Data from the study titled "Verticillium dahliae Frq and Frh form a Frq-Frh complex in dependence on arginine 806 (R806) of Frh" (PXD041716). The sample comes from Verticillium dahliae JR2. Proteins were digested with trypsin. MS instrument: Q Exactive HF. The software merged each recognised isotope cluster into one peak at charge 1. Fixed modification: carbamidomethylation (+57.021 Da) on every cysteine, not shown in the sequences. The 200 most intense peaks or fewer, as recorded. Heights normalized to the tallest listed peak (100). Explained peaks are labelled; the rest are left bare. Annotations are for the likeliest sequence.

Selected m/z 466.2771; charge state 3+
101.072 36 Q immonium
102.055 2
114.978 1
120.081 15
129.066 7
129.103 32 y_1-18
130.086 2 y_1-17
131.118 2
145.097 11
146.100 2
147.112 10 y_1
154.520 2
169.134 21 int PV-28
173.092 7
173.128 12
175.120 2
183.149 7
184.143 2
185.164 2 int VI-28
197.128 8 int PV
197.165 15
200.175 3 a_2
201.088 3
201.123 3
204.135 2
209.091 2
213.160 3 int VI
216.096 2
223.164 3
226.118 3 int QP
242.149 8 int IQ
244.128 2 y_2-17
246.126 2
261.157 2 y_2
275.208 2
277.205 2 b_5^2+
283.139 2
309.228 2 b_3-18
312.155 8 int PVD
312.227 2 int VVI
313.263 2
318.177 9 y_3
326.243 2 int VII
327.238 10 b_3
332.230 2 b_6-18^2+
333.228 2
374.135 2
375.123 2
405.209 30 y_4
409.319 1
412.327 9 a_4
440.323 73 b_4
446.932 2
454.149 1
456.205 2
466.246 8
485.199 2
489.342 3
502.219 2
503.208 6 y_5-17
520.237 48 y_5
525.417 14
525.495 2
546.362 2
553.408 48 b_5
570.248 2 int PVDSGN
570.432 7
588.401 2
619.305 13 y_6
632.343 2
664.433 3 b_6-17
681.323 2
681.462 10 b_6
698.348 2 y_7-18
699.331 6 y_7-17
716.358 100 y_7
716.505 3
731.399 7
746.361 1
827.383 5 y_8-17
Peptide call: KVVIIQPVDSGNK, 0.99
Calculated monoisotopic mass: 1395.8086 Da | Error: +0.6 ppm | Cleavages seen: 10 of 12 | From protein: 60S ribosomal protein L27 (BJF96_g5048, A0A2J8EWI2) | Taxon: Verticillium dahliae | Order not shown by the fragments: K1-V3